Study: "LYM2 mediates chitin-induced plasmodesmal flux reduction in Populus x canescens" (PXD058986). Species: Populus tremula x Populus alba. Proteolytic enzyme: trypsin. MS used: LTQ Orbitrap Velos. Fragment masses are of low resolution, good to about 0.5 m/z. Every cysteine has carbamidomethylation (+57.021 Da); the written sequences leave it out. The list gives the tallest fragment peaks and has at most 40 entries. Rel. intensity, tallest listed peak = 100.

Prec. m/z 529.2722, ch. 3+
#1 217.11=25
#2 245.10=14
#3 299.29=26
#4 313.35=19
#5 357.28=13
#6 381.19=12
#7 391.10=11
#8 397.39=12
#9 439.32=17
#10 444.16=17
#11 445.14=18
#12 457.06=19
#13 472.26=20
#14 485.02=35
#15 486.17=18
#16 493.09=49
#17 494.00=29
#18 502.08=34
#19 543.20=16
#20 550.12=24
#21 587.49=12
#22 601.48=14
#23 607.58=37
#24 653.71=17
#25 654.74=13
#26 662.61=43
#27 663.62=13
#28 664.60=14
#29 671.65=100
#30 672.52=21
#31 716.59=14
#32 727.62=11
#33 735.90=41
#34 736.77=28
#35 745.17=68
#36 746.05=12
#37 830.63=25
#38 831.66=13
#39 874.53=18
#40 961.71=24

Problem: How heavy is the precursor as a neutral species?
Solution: Take the m/z, subtract 1.00728, multiply what remains by 3, and you get 1584.795 Da.

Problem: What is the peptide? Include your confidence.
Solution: PFGWHSSADVELLK (0.99)

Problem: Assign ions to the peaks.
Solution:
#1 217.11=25 a2
#2 245.10=14 b2
#3 299.29=26 unknown
#4 313.35=19 b5²⁺
#5 357.28=13 unknown
#6 381.19=12 unknown
#7 391.10=11 unknown
#8 397.39=12 unknown
#9 439.32=17 unknown
#10 444.16=17 unknown
#11 445.14=18 unknown
#12 457.06=19 unknown
#13 472.26=20 unknown
#14 485.02=35 unknown
#15 486.17=18 unknown
#16 493.09=49 b9²⁺
#17 494.00=29 unknown
#18 502.08=34 y4
#19 543.20=16 b10²⁺
#20 550.12=24 y10²⁺
#21 587.49=12 unknown
#22 601.48=14 y5
#23 607.58=37 b11²⁺
#24 653.71=17 unknown
#25 654.74=13 unknown
#26 662.61=43 y12-H2O²⁺
#27 663.62=13 unknown
#28 664.60=14 unknown
#29 671.65=100 y12²⁺
#30 672.52=21 unknown
#31 716.59=14 y6
#32 727.62=11 unknown
#33 735.90=41 unknown
#34 736.77=28 unknown
#35 745.17=68 y13²⁺
#36 746.05=12 unknown
#37 830.63=25 unknown
#38 831.66=13 unknown
#39 874.53=18 y8
#40 961.71=24 y9

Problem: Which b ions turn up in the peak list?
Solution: b2, b5, b9, b10 and b11.